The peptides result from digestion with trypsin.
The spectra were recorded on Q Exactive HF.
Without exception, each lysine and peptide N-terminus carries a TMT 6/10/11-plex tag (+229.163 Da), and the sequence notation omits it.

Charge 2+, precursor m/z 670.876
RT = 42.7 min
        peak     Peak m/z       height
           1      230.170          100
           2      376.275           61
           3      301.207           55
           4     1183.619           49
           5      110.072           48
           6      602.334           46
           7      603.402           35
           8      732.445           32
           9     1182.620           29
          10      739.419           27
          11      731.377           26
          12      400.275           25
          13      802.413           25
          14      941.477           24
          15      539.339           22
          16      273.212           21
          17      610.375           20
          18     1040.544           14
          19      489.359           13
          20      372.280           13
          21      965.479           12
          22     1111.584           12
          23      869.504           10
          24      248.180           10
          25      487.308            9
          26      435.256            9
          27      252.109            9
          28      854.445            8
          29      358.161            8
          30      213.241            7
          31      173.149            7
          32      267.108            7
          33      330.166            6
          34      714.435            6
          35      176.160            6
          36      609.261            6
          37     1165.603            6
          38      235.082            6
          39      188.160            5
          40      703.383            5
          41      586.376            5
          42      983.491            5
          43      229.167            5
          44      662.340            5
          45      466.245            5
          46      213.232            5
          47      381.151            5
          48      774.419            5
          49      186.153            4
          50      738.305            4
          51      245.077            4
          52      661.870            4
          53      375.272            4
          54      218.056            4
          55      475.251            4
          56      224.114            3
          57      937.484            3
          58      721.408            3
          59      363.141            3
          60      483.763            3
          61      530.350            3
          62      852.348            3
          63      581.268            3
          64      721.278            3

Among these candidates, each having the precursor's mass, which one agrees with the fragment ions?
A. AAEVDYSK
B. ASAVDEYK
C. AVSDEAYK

(C)

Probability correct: 99%
What each peak is: 230.170: intact tag | 245.077: int. DE | 273.212: a(1) | 301.207: b(1) | 372.280: a(2) | 376.275: y(1) | 400.275: b(2) | 487.308: b(3) | 539.339: y(2) | 602.334: b(4) | 610.375: y(3) | 661.870: precursor-H2O++ | 703.383: a(5) | 721.408: y(4)-H2O | 731.377: b(5) | 739.419: y(4) | 774.419: a(6) | 802.413: b(6) | 854.445: y(5) | 937.484: a(7) | 941.477: y(6) | 965.479: b(7) | 1040.544: y(7)